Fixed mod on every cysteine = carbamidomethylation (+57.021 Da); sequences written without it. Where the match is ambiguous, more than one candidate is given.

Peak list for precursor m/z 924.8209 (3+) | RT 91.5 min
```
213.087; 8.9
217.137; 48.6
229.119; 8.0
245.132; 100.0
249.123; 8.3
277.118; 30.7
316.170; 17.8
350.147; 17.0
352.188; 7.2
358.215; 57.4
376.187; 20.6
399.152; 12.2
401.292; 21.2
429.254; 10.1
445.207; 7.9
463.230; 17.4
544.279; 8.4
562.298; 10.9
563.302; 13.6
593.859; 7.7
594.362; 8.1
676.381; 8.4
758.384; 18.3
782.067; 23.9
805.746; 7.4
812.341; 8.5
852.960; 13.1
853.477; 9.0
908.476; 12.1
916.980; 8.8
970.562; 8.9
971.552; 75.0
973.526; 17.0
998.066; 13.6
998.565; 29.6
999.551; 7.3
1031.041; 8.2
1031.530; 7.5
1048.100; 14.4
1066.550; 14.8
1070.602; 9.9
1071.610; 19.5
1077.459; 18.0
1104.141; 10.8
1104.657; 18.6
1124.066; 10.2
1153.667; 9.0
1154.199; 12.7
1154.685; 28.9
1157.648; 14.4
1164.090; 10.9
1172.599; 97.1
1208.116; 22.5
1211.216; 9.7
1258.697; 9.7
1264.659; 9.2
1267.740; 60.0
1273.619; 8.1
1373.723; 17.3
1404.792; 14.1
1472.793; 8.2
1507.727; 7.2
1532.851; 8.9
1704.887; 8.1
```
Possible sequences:
1. LMLAPDADLQGDQHPVTQQVVDLLR (very strong)
Formula: C120H198N34O39S; Monoisotopic mass: 2771.4276 Da; Precursor error: +4.8 ppm; Matched intensity: 54%; Backbone bonds with an ion: 15 of 24; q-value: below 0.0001; Source protein: Response regulator (MXAN_5052, Q1D2B6); Location: 247-271; Organism: Myxococcus xanthus; Observed mass: 2771.441 Da
Peak assignments: y3 = 401.292 | y8 = 970.562 | y9 = 1071.610 | y11 = 1267.740 | y12 = 1404.792 | y13 = 1532.851 | y15 = 1704.887 | y15++ = 852.960 | y16++ = 916.980 | y17++ = 973.526 | y18++ = 1031.041 | y19++ = 1066.550 | y20++ = 1124.066 | y21++ = 1172.599 | y22++ = 1208.116 | y22+++ = 805.746 | y23++ = 1264.659 | b2 = 245.132 | b3 = 358.215 | b4 = 429.254 | y10-NH3 = 1153.667 | y16-NH3++ = 908.476 | y21-NH3++ = 1164.090 | a2 = 217.137 | internal-PD = 213.087 | internal-DL = 229.119 | internal-MLA = 316.170 | internal-PDAD = 399.152

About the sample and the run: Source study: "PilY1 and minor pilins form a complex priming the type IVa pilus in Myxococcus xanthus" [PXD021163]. This sample is of Myxococcus xanthus DK 1622 origin. Experimental condition: strain: DK1622 derivative. Enzyme: trypsin. Run on Q Exactive.